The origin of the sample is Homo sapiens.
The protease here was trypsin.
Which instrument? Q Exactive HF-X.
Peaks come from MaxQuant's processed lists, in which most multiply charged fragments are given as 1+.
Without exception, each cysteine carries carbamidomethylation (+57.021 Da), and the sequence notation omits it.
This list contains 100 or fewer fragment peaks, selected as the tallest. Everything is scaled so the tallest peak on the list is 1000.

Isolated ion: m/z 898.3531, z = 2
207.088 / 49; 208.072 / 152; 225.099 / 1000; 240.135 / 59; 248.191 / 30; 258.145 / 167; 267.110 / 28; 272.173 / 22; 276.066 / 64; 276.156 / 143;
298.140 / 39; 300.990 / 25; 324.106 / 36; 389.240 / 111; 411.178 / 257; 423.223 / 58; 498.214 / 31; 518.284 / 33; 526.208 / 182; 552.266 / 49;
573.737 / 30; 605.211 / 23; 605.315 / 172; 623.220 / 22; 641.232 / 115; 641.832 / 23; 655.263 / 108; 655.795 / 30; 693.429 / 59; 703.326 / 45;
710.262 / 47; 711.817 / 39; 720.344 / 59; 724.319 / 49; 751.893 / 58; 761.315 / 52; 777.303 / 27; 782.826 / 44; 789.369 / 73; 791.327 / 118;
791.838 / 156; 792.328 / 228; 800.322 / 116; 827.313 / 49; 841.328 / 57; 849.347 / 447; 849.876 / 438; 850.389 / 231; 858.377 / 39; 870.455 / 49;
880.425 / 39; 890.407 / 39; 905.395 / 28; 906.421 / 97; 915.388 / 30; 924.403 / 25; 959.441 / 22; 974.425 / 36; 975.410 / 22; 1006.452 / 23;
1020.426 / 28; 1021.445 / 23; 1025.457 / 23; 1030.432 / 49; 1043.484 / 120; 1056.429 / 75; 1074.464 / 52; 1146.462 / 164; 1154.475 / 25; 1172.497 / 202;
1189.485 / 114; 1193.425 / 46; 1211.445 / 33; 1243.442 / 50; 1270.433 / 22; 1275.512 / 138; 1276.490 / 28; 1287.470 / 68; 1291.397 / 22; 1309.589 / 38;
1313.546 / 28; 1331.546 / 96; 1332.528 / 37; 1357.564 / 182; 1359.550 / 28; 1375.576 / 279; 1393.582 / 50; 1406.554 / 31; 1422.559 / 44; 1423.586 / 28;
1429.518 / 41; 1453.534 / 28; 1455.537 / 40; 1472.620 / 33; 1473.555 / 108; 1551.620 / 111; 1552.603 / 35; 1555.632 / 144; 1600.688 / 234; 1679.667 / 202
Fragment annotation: 276.156 -> y2, 423.223 -> y3, 552.266 -> y4, 724.319 -> y6, 276.066 -> b2, 526.208 -> b4, 905.395 -> b7, 258.145 -> y2-H2O, 906.421 -> y8-H3PO4, 1043.484 -> y9-H3PO4, 1309.589 -> y11-H3PO4, 974.425 -> b8-H3PO4, 1146.462 -> b10-H3PO4, 573.737 -> b10-H3PO4++, 1275.512 -> b11-H3PO4, 1422.559 -> b12-H3PO4, 1551.620 -> b13-H3PO4, 498.214 -> a4
Top hit: DCIHEHLS(ph)GDEFEK (confident)
PTMs: phosphorylation on S8
Chemical formula: C72H107N20O30PS
Theoretical neutral mass: 1794.6920 Da
Error: -0.2 ppm
Explained intensity: 17%
Backbone bonds with an ion: 7 of 13
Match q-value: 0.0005
Protein: Transcription factor E2F8 (E2F8, A0AVK6)
Protein's organism: Homo sapiens
Measured neutral mass: 1794.692 Da
Order not shown by the fragments: D1-C2, I3-H4, E5-L7, G9-D10, E13-K14